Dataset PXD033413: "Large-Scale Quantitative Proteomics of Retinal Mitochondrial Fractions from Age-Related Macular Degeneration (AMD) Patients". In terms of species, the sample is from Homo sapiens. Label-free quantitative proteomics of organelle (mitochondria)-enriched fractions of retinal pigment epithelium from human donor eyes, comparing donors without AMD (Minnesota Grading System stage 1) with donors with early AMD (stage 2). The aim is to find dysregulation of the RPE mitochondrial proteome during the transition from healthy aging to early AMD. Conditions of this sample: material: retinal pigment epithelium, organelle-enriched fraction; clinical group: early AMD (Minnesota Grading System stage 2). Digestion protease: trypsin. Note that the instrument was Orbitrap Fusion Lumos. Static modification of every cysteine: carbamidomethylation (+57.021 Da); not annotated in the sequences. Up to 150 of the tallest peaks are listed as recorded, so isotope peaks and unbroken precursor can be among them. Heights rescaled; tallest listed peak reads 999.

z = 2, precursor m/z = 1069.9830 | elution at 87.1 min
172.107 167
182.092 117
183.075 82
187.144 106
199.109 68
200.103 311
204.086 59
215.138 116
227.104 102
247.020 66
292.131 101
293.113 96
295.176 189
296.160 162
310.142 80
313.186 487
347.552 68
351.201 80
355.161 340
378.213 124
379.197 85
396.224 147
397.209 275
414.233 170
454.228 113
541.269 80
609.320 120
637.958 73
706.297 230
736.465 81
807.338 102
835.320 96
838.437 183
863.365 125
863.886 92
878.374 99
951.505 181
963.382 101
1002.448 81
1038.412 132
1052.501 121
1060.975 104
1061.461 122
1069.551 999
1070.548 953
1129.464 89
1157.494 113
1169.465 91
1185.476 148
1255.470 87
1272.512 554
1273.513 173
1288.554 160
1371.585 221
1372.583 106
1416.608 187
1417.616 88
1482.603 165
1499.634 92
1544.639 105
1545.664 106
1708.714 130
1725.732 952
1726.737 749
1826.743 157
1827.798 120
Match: QALTPEQVSFCATHMQQY (0.99)
Modifications: only the fixed ones | Molecular formula: C92H139N25O30S2 | Monoisotopic mass: 2137.9561 Da | Error: -2.2 ppm | Cleavages seen: 12 of 17 | Protein: Spectrin alpha chain, erythrocytic 1 (SPTA1, P02549) | Residues: 2378-2395 | Protein's organism: Homo sapiens | Neutral mass: 2137.951 Da | Cleavage: one end was not made by the enzyme
Peak annotations: {"310.142": "y2", "706.297": "y5", "807.338": "y6", "878.374": "y7", "1038.412": "y8", "1185.476": "y9", "1272.512": "y10", "1371.585": "y11", "1499.634": "y12", "1725.732": "y14", "863.365": "y14^2+", "200.103": "b2", "313.186": "b3", "414.233": "b4", "292.131": "y2-H2O", "293.113": "y2-NH3", "1255.470": "y10-NH3", "1482.603": "y12-NH3", "1708.714": "y14-NH3", "182.092": "b2-H2O", "183.075": "b2-NH3", "295.176": "b3-H2O", "296.160": "b3-NH3", "396.224": "b4-H2O", "397.209": "b4-NH3", "172.107": "a2", "1060.975": "p-H2O^2+", "1061.461": "p-NH3^2+", "187.144": "int(LT-CO)", "199.109": "int(TP)", "215.138": "int(LT)", "227.104": "int(PE)", "355.161": "int(PEQ)", "454.228": "int(PEQV)", "1273.513": "y10 isotope", "1372.583": "y11 isotope", "1726.737": "y14 isotope"}